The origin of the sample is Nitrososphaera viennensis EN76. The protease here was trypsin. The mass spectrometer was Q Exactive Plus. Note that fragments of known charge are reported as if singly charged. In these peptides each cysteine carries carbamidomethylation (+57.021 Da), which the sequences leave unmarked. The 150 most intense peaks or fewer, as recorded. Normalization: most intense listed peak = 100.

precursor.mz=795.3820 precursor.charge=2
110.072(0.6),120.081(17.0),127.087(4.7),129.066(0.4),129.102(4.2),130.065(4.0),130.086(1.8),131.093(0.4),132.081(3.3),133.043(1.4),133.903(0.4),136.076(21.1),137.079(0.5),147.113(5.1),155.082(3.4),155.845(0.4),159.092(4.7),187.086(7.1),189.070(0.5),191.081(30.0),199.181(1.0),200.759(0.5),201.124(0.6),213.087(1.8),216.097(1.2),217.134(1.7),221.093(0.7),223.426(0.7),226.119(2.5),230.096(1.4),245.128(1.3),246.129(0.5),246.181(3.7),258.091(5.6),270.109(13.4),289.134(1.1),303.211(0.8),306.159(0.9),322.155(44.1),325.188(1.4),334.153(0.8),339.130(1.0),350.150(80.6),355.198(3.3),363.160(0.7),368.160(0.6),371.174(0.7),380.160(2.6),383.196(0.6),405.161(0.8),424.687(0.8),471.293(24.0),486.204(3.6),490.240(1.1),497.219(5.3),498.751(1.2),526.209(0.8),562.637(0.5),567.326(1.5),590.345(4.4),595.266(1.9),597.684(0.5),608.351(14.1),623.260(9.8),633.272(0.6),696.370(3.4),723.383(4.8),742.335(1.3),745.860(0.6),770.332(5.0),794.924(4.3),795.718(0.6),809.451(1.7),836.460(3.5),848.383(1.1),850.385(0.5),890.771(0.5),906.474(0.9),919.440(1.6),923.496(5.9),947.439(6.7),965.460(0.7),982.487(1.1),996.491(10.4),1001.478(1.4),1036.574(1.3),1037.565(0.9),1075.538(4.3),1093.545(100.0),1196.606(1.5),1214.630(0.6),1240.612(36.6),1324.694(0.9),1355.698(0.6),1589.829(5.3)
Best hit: YWFPCIDHPQVK (0.99)
Modifications: only the fixed ones | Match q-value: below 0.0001 | Source protein: Putative membrane alanyl aminopeptidase (NVIE_018390, A0A060HHL3) | Location: 143-154 | Organism: Nitrososphaera viennensis | Order not shown by the fragments: Y1-W2, P9-Q10
Ion assignments: 110.07 = immonium H | 120.08 = immonium F | 129.10 = y1-H2O | 130.09 = y1-NH3 | 133.04 = immonium C(cam) | 136.08 = immonium Y | 137.08 = immonium Y isotope | 147.11 = y1 | 159.09 = immonium W | 217.13 = int. FP-CO | 226.12 = int. PQ | 230.10 = int. PC-CO | 245.13 = int. FP | 246.13 = int. FP isotope | 246.18 = y2 | 258.09 = int. PC | 306.16 = int. WF-CO | 322.16 = a2 | 325.19 = int. PQV | 334.15 = int. WF | 350.15 = b2 | 371.17 = int. PCI | 405.16 = int. FPC | 471.29 = y4 | 486.20 = int. PCID | 490.24 = y8-NH3++ | 497.22 = b3 | 498.75 = y8++ | 526.21 = int. CIDH | 608.35 = y5 | 623.26 = int. PCIDH | 723.38 = y6 | 836.46 = y7 | 996.49 = y8 | 1075.54 = y9-H2O | 1093.55 = y9 | 1240.61 = y10